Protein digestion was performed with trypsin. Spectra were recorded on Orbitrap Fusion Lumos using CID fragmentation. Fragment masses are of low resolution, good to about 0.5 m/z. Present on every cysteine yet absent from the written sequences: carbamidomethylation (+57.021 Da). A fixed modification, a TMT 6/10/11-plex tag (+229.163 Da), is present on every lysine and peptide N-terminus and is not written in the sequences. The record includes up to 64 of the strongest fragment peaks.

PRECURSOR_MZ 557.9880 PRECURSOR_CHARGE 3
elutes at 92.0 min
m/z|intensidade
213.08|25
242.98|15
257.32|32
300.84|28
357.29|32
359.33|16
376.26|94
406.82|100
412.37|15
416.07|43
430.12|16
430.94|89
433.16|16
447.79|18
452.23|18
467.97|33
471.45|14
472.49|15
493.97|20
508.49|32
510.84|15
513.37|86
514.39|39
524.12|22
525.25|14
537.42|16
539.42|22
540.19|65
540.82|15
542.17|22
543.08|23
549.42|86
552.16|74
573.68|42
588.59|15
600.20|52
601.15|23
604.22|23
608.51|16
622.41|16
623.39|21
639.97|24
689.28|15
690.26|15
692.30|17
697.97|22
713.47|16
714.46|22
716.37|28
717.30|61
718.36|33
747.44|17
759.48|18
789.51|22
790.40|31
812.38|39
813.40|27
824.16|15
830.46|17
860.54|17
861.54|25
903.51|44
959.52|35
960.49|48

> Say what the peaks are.
406.82 -> b5-H2O 2+; 376.26 -> y1; 513.37 -> y2; 552.16 -> precursor-H2O 3+; 717.30 -> b4; 600.20 -> y3; 416.07 -> b5 2+; 514.39 -> y2 isotope; 959.52 -> b6; 718.36 -> b4 isotope; 257.32 -> y2 2+; 357.29 -> y4 2+ or y7 3+; 300.84 -> y3 2+; 639.97 -> b9-H2O 2+; 604.22 -> b3; 601.15 -> y3 isotope; 830.46 -> b5; 713.47 -> y4; 471.45 -> b6-H2O 2+

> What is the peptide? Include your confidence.
EMNILELSHK (confidence 99%)

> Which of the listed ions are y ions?
y1, y2, y3 and y4.

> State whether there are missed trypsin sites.
Zero.